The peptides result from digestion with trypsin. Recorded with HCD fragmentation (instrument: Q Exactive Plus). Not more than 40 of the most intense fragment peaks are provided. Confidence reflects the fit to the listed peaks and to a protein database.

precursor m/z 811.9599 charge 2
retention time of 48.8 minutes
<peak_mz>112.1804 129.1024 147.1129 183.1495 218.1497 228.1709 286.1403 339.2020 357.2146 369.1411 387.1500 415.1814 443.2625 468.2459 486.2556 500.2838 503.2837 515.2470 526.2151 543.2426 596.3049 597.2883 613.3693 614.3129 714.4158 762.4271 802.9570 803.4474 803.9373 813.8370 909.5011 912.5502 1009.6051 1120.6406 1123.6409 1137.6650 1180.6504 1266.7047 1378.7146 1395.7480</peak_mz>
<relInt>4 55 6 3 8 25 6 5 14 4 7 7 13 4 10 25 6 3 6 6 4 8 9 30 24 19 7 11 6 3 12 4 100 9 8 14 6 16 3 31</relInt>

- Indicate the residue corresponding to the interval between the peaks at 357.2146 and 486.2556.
  Observed 129.0410, residue mass 129.0426, matched to glutamate (E).

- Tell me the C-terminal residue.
  Lysine, K.

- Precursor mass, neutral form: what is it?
  In daltons, 1621.905, from (m/z − 1.00728) × 2.

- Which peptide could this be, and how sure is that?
  - VKEEQPVVTLGPQAK: 99%

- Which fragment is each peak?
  {"1009.6051": "y10+", "129.1024": "y1-H2O+", "1395.7480": "y13+", "614.3129": "b5+", "228.1709": "b2+", "500.2838": "y5+", "714.4158": "y7+", "762.4271": "y14++", "1266.7047": "y12+", "357.2146": "b3+", "1137.6650": "y11+", "443.2625": "y4+", "909.5011": "b8+", "803.4474": "precursor-NH3++", "486.2556": "b4+", "613.3693": "y6+", "1120.6406": "y11-NH3+", "597.2883": "b5-NH3+", "218.1497": "y2+", "1123.6409": "b10+", "387.1500": "internal-EEQ", "802.9570": "precursor-H2O++", "147.1129": "y1+", "1180.6504": "b11+", "339.2020": "b3-H2O+", "596.3049": "b5-H2O+", "468.2459": "b4-H2O+", "912.5502": "y9+", "369.1411": "internal-EEQ-H2O", "515.2470": "internal-KEEQ", "1378.7146": "y13-NH3+"}